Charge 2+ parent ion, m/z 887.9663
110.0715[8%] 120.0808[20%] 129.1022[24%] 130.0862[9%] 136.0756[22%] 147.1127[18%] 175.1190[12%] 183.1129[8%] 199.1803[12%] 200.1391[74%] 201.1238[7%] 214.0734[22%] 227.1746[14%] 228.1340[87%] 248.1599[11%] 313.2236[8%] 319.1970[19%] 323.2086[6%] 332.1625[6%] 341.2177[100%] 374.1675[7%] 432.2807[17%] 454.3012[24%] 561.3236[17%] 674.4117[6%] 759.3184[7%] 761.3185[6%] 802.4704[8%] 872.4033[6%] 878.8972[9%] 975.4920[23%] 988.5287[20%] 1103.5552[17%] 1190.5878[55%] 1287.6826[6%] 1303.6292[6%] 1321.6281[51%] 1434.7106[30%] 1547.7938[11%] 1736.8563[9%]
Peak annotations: no assignments
Assignment: no reliable match
Neutral mass: 1773.918 Da

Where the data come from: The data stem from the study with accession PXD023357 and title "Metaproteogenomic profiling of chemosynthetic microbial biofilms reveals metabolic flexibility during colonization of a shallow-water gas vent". Recorded for this sample: organism: microbial mat metagenome (Epsilon- and Gammaproteobacteria); material: filamentous microbial biofilm; setting: shallow-water marine gas vent, about 3 m depth; extract: total protein, Laemmli buffer and urea, in-gel trypsin digest; method: label-free nanoLC-MS/MS, C18, Q Exactive HF, data-dependent acquisition. The proteins were cleaved with trypsin.